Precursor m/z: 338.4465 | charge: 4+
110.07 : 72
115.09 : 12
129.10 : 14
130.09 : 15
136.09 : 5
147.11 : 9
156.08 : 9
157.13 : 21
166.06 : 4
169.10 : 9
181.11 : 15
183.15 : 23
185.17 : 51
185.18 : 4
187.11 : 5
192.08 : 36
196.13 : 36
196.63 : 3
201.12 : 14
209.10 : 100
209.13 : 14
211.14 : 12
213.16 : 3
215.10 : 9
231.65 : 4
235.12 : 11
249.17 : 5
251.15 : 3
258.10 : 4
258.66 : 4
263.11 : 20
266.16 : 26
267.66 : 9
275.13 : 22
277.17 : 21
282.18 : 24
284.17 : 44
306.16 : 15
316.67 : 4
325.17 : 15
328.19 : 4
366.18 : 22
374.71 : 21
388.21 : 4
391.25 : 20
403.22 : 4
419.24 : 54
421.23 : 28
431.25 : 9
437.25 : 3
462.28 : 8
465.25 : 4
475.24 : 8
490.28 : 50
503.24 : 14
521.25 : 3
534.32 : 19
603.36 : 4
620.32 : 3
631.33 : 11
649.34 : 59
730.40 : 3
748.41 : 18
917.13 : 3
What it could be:
- AHPLALVDLHHK (0.99)
Mods: none | Formula: C62H99N19O15 | Theoretical neutral mass: 1349.7568 Da | Mass error: +0.1 ppm | Intensity explained: 77% | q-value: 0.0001 | Protein's organism: Helicobacter pylori | Observed mass: 1349.757 Da | Residues whose order the peaks leave open: A1-H2
Fragment matches:
110.07	immonium H
129.10	y1-H2O
130.09	y1-NH3
147.11	y1
181.11	a2
183.15	internal PL-CO
185.17	internal LV-CO
187.11	internal VD-CO
209.10	b2
211.14	internal PL
213.16	internal LV
215.10	internal VD
235.12	internal HP
251.15	internal LH
266.16	y2-H2O
267.66	y4++
275.13	internal HH
282.18	internal PLA
284.17	y2
306.16	b3
325.17	y5++
328.19	internal LVD
366.18	internal DLH
374.71	y6++
388.21	internal LHH
391.25	a4
403.22	y3-H2O
419.24	b4
421.23	y3
431.25	y7++
462.28	a5
465.25	internal VDLH
490.28	b5
503.24	internal DLHH
534.32	y4
603.36	b6
631.33	y5-H2O
649.34	y5
730.40	y6-H2O
748.41	y6

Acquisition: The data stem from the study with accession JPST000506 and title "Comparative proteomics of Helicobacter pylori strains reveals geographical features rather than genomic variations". Protein cleavage by trypsin.